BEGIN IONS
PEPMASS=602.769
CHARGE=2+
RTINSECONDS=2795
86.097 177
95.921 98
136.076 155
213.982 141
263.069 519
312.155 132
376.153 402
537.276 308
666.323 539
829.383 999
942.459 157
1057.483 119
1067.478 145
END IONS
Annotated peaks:
  537.276 y4
  666.323 y5
  829.383 y6
  942.459 y7
  1057.483 y8
  263.069 b2
  376.153 b3
  312.155 b3-CH4SO
  86.097 imm L/I
  136.076 imm Y
Putative peptide: M(+15.99)DLYEYQAR - high
Elemental formula: C52H77N13O18S
Calculated mass: 1203.5230 Da
Intensity explained: 90%
Backbone bonds with an ion: 5 of 8
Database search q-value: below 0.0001
Order not fixed by the main ion series: Y6-R9

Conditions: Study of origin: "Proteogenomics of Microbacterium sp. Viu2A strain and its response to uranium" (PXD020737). This sample is of Microbacterium sp. origin. Proteolytic enzyme: trypsin. Instrument: Q Exactive HF.